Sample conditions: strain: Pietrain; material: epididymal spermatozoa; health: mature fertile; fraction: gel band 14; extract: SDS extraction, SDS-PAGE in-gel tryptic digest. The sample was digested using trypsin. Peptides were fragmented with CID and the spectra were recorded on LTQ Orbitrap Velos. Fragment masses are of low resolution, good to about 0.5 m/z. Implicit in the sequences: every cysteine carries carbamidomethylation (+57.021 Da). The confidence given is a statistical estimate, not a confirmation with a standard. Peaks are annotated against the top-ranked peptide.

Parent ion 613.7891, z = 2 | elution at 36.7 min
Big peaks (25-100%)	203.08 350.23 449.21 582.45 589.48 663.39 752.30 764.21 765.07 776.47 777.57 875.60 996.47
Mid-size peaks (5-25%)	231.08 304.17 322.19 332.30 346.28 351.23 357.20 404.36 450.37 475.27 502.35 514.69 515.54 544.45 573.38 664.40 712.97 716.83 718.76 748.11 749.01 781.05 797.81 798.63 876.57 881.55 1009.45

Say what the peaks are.
502.35 y5
589.48 y6
752.30 y7
881.55 y8
996.47 y9
231.08 b2
346.28 b3
475.27 b4
203.08 a2

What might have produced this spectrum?
* MVDEYSLNAGK: 0.99

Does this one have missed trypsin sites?
Zero.

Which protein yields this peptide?
Hexokinase-2 (HKDC1, A0A8D0YV73), residues 828 to 838 (shared; other genes: 12).

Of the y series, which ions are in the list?
y5, y6, y7, y8 and y9.